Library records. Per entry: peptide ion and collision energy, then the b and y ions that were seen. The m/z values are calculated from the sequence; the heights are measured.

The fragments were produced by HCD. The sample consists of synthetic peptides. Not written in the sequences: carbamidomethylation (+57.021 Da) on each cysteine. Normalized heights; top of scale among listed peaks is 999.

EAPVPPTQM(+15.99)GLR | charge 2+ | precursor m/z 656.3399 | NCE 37
peak_mz=175.119; i=80; ann=y1 / peak_mz=201.087; i=226; ann=b2 / peak_mz=298.140; i=186; ann=b3
peak_mz=345.224; i=53; ann=y3 / peak_mz=397.208; i=13; ann=b4 / peak_mz=409.713; i=306; ann=y7^2+
peak_mz=458.239; i=999; ann=y8^2+ / peak_mz=620.318; i=40; ann=y5 / peak_mz=721.366; i=93; ann=y6
peak_mz=818.419; i=253; ann=y7 / peak_mz=915.472; i=573; ann=y8

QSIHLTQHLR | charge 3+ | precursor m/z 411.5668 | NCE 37
peak_mz=175.119; i=999; ann=y1 / peak_mz=213.135; i=260; ann=y3^2+ / peak_mz=288.203; i=609; ann=y2
peak_mz=290.166; i=30; ann=b5^2+ / peak_mz=327.688; i=140; ann=y5^2+ / peak_mz=384.230; i=50; ann=y6^2+
peak_mz=425.262; i=659; ann=y3 / peak_mz=452.759; i=230; ann=y7^2+ / peak_mz=466.241; i=120; ann=b4
peak_mz=553.320; i=380; ann=y4 / peak_mz=654.368; i=779; ann=y5 / peak_mz=767.452; i=410; ann=y6
peak_mz=904.511; i=50; ann=y7

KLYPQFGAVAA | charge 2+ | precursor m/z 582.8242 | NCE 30
peak_mz=161.092; i=559; ann=y2 / peak_mz=242.186; i=50; ann=b2 / peak_mz=260.160; i=50; ann=y3
peak_mz=388.219; i=20; ann=y5 / peak_mz=389.218; i=50; ann=b6^2+ / peak_mz=405.250; i=310; ann=b3
peak_mz=417.729; i=260; ann=b7^2+ / peak_mz=453.248; i=250; ann=b8^2+ / peak_mz=502.782; i=40; ann=b9^2+
peak_mz=538.300; i=70; ann=b10^2+ / peak_mz=630.361; i=90; ann=b5 / peak_mz=760.399; i=120; ann=y8
peak_mz=777.429; i=70; ann=b6 / peak_mz=834.451; i=240; ann=b7 / peak_mz=905.488; i=999; ann=b8
peak_mz=1004.556; i=669; ann=b9 / peak_mz=1075.594; i=50; ann=b10

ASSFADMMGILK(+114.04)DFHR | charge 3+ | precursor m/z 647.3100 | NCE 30
peak_mz=159.076; i=240; ann=b2 / peak_mz=175.119; i=160; ann=y1 / peak_mz=246.108; i=20; ann=b3
peak_mz=312.178; i=90; ann=y2 / peak_mz=393.177; i=30; ann=b4 / peak_mz=408.709; i=60; ann=y5^2+
peak_mz=459.246; i=130; ann=y3 / peak_mz=465.251; i=80; ann=y6^2+ / peak_mz=521.793; i=60; ann=y7^2+
peak_mz=550.304; i=230; ann=y8^2+ / peak_mz=574.273; i=260; ann=y4 / peak_mz=615.824; i=290; ann=y9^2+
peak_mz=681.344; i=280; ann=y10^2+ / peak_mz=738.858; i=549; ann=y11^2+ / peak_mz=774.377; i=999; ann=y12^2+
peak_mz=816.411; i=320; ann=y5 / peak_mz=847.911; i=370; ann=y13^2+ / peak_mz=883.405; i=20; ann=b15^2+
peak_mz=891.427; i=480; ann=y14^2+ / peak_mz=929.495; i=430; ann=y6 / peak_mz=934.943; i=110; ann=y15^2+
peak_mz=1042.579; i=80; ann=y7 / peak_mz=1099.601; i=330; ann=y8 / peak_mz=1230.641; i=120; ann=y9

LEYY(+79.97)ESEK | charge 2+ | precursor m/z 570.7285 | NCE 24
peak_mz=147.113; i=30; ann=y1 / peak_mz=243.134; i=490; ann=b2 / peak_mz=363.187; i=30; ann=y3
peak_mz=406.197; i=20; ann=b3 / peak_mz=449.665; i=130; ann=y6^2+ / peak_mz=492.230; i=40; ann=y4
peak_mz=514.186; i=40; ann=y7^2+ / peak_mz=649.227; i=10; ann=b4 / peak_mz=735.260; i=140; ann=y5
peak_mz=898.323; i=999; ann=y6 / peak_mz=1027.366; i=90; ann=y7

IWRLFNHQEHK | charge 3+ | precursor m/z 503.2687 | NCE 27
peak_mz=147.113; i=363; ann=y1 / peak_mz=284.172; i=272; ann=y2 / peak_mz=339.670; i=272; ann=y5^2+
peak_mz=484.267; i=272; ann=b7^2+ / peak_mz=541.273; i=272; ann=y4 / peak_mz=548.296; i=272; ann=b8^2+
peak_mz=604.818; i=363; ann=y9^2+ / peak_mz=612.817; i=636; ann=b9^2+ / peak_mz=678.332; i=182; ann=y5
peak_mz=681.347; i=636; ann=b10^2+ / peak_mz=697.857; i=999; ann=y10^2+ / peak_mz=716.424; i=91; ann=b5
peak_mz=830.467; i=454; ann=b6 / peak_mz=967.526; i=91; ann=b7 / peak_mz=1224.627; i=91; ann=b9

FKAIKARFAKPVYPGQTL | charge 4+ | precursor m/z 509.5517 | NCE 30
peak_mz=132.102; i=999; ann=y1 / peak_mz=233.150; i=599; ann=y2 / peak_mz=276.171; i=410; ann=b2
peak_mz=347.208; i=120; ann=b3 / peak_mz=387.913; i=40; ann=b10^3+ / peak_mz=408.266; i=20; ann=b7^2+
peak_mz=453.287; i=90; ann=b12^3+ / peak_mz=460.292; i=50; ann=b4 / peak_mz=507.642; i=180; ann=b13^3+
peak_mz=515.282; i=30; ann=y5 / peak_mz=517.319; i=40; ann=b9^2+ / peak_mz=539.992; i=150; ann=b14^3+
peak_mz=559.000; i=490; ann=b15^3+ / peak_mz=587.345; i=110; ann=y16^3+ / peak_mz=601.686; i=539; ann=b16^3+
peak_mz=635.368; i=300; ann=b17^3+ / peak_mz=679.427; i=100; ann=b12^2+ / peak_mz=760.959; i=460; ann=b13^2+
peak_mz=837.996; i=70; ann=b15^2+ / peak_mz=902.025; i=100; ann=b16^2+ / peak_mz=1033.630; i=30; ann=b9

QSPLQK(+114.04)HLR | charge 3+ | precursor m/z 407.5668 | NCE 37
peak_mz=175.119; i=769; ann=y1 / peak_mz=213.135; i=140; ann=y3^2+ / peak_mz=216.098; i=50; ann=b2
peak_mz=288.203; i=699; ann=y2 / peak_mz=334.204; i=40; ann=y4^2+ / peak_mz=398.233; i=30; ann=y5^2+
peak_mz=425.262; i=999; ann=y3 / peak_mz=454.775; i=170; ann=y6^2+ / peak_mz=503.301; i=130; ann=y7^2+
peak_mz=667.400; i=519; ann=y4 / peak_mz=795.458; i=659; ann=y5 / peak_mz=908.542; i=430; ann=y6

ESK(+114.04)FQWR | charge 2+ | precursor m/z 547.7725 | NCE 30
peak_mz=175.119; i=290; ann=y1 / peak_mz=217.082; i=30; ann=b2 / peak_mz=361.198; i=539; ann=y2
peak_mz=439.735; i=150; ann=y5^2+ / peak_mz=459.220; i=70; ann=b3 / peak_mz=483.251; i=110; ann=y6^2+
peak_mz=489.257; i=579; ann=y3 / peak_mz=636.325; i=999; ann=y4 / peak_mz=878.463; i=130; ann=y5
peak_mz=965.495; i=40; ann=y6